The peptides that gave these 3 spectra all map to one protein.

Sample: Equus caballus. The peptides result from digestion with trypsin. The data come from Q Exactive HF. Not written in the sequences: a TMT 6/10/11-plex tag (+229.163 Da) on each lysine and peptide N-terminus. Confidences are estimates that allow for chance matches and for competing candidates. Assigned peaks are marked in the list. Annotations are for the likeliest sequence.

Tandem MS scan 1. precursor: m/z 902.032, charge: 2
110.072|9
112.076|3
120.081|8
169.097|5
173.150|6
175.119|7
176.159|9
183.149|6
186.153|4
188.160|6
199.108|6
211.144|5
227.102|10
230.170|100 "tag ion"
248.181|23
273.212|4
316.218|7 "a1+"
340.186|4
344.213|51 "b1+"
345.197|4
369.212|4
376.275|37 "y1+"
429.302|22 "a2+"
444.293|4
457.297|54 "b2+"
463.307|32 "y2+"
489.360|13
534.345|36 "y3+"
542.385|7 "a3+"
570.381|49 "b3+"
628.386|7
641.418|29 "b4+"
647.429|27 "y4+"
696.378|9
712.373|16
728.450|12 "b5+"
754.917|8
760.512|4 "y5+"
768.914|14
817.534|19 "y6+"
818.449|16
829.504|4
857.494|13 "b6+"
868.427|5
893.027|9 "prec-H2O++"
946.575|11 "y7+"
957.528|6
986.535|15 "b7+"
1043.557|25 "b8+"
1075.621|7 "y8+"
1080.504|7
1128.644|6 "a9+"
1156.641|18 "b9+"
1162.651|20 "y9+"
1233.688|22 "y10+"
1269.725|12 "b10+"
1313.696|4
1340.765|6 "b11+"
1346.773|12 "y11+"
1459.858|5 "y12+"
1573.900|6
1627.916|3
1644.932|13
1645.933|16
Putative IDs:
1. NLLASEEGIIASK: 0.99

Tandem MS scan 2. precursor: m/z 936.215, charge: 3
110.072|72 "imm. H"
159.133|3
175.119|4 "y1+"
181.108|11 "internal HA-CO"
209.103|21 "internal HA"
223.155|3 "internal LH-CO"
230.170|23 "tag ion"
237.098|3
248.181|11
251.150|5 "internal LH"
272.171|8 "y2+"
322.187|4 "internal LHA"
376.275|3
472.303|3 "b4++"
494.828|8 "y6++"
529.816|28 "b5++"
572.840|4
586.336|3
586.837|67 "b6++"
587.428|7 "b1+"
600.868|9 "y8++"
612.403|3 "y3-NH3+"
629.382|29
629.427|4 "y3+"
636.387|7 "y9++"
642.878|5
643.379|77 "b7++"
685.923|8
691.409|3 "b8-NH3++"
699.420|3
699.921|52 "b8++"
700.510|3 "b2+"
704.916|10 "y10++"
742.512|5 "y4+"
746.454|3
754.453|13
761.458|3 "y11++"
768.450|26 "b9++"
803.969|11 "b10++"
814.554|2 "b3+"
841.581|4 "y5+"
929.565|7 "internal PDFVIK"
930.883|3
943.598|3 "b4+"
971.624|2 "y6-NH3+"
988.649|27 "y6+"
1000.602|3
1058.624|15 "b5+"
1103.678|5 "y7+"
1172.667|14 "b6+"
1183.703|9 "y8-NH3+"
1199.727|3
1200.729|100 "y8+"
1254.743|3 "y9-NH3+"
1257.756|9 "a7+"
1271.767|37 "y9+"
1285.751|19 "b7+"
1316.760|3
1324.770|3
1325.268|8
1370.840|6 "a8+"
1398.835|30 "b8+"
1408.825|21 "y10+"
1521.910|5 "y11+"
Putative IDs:
1. KLNEDNLLHAPDFVIKPR: 0.99

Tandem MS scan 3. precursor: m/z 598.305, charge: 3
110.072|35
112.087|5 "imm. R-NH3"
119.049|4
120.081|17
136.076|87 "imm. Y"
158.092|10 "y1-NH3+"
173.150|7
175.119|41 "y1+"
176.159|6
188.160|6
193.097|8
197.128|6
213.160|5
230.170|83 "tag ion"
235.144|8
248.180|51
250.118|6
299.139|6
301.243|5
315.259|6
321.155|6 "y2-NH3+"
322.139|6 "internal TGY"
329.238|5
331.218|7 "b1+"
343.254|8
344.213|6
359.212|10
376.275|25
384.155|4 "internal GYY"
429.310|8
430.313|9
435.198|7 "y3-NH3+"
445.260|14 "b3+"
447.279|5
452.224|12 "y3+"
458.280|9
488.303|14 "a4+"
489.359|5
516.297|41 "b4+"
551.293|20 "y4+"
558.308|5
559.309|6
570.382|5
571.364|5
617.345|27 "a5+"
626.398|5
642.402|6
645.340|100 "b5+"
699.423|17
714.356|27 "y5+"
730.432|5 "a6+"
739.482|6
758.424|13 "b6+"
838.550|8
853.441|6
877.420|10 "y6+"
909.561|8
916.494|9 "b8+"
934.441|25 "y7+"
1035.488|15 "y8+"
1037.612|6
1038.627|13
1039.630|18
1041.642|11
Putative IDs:
1. TGGAEITGYYVNYR: 0.99

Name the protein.
Myomesin-1 (MYOM1, A0A9L0SLX0).